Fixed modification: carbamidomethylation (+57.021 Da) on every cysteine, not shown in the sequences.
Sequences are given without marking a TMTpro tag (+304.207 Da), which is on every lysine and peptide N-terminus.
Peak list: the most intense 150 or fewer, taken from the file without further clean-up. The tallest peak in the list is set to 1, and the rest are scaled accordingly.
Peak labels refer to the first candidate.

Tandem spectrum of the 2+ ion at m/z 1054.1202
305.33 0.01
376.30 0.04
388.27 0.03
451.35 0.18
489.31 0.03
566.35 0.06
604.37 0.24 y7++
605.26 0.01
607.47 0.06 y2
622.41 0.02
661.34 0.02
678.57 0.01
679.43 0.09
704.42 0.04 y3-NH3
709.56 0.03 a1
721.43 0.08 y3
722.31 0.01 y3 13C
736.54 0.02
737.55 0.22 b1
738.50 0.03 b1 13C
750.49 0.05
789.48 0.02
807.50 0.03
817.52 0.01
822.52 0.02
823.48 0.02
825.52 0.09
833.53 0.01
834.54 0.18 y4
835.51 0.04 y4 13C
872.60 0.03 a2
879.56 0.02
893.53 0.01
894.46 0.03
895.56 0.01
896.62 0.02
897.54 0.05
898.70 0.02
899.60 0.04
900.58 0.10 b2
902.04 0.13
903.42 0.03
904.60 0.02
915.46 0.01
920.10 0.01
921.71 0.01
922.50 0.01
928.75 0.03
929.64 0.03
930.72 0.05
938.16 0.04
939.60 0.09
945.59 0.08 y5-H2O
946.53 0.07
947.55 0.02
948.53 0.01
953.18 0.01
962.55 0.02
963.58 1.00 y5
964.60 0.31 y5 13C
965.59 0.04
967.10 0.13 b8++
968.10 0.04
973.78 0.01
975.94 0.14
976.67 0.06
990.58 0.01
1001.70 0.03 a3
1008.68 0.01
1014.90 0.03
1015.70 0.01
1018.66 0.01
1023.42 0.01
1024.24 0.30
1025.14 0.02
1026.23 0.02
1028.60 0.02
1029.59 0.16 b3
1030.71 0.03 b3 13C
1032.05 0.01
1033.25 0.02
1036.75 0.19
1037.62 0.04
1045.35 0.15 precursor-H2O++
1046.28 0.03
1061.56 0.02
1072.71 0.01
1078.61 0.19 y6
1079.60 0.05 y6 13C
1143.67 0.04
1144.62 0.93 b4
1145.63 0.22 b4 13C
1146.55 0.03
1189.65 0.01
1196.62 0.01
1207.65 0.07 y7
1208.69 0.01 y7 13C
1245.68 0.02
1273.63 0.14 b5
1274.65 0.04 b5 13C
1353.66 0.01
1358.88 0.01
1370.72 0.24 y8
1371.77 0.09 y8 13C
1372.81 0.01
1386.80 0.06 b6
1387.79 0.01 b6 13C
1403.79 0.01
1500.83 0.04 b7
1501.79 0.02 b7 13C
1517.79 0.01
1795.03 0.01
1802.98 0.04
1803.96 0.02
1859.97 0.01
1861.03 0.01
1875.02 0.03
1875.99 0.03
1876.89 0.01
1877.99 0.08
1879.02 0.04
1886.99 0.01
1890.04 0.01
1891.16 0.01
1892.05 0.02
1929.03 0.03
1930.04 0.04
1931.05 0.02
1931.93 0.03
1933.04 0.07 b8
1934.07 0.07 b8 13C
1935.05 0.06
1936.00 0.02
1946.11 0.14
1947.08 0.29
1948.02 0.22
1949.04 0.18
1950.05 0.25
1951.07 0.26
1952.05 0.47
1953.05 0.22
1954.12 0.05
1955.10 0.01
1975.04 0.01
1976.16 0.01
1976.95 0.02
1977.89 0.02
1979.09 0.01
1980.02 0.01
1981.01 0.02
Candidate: KYEDEINKR
Probability correct: 99%
Runners-up: n/a
Mods: only the fixed ones | Calculated monoisotopic mass: 2106.2255 Da | Intensity explained: 49% | Cleavages seen: 8 of 8 | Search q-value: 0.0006 | Order not fixed by the main ion series: none

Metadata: Taxonomy: Homo sapiens. Digestion of the proteins employed trypsin. MS/MS on Q Exactive HF, fragmentation by CID. Expect fragment mass errors of up to 0.5 m/z.